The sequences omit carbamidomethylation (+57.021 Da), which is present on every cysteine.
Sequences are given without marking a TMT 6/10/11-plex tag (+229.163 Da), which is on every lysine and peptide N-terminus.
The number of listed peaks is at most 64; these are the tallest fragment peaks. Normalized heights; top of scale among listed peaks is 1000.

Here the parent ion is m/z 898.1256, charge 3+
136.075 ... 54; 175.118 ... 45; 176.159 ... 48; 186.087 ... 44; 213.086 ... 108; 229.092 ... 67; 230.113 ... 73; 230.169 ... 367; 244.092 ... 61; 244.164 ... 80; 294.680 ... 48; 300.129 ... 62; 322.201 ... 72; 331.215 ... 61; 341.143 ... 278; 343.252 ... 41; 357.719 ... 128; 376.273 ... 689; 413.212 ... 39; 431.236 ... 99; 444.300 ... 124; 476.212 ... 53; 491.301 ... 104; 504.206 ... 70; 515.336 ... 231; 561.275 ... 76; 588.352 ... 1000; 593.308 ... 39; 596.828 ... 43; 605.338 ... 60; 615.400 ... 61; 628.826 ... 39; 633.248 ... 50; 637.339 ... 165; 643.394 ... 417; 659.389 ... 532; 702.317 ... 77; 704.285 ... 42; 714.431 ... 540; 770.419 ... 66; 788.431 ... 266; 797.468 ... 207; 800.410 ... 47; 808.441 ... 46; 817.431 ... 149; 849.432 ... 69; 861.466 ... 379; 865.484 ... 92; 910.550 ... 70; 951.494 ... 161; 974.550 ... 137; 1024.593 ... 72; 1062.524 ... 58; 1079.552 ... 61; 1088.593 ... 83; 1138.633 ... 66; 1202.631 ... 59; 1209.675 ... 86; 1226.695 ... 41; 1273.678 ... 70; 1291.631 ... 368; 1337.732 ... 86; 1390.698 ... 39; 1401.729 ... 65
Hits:
1) TLAQAM[+15.9949]LNNAQPDQYEAPDK (0.99)
Modifications: oxidation on M6
Precursor error: -1.1 ppm
Intensity explained: 82%
Observed mass: 2691.355 Da
Order not shown by the fragments: P12-D13
What each peak is: imm Y (136.075); int. NA (186.087); int. PD (213.086); int. NN (229.092); whole tag (230.169); int. DQ (244.092); y3++ (294.680); int. NNA (300.129); b1 (331.215); int. QPD (341.143); y1 (376.273); int. LNNA (413.212); b2 (444.300); y2 (491.301); int. PDQY (504.206); b3 (515.336); y3 (588.352); a4 (615.400); int. PDQYE (633.248); b4 (643.394); y4 (659.389); int. PDQYEA (704.285); b5 (714.431); y5-H2O (770.419); y5 (788.431); b6-CH4SO (797.468); b6 (861.466); b7-CH4SO (910.550); y6 (951.494); b7 (974.550); b8-CH4SO (1024.593); y7-NH3 (1062.524); y7 (1079.552); b8 (1088.593); b9-CH4SO (1138.633); b9 (1202.631); b10-CH4SO (1209.675); b10 (1273.678); y9 (1291.631); b11-CH4SO (1337.732); b11 (1401.729)

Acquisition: Origin (species): Homo sapiens. The study compares the proteome and phosphoproteome of the K562 chronic myeloid leukemia cell line with an imatinib-resistant derivative (ImR), cultured with or without imatinib, to find mediators of tyrosine kinase inhibitor resistance. Further TMT plexes compare ImR cells with LIN28A shRNA knockdown against scrambled control, and K562 cells overexpressing LIN28A against empty vector. Each run is a high-pH fraction of one multiplexed TMT-11plex pool, so conditions are mixed within each run. Recorded for this sample: material: cells; medium: IMDM with GlutaMAX and 10% fetal bovine serum; extract: pSer/pThr phosphopeptides (Ti4+-IMAC). The digest was prepared with trypsin. Fragmentation was carried out by HCD, with Q Exactive Plus as the instrument.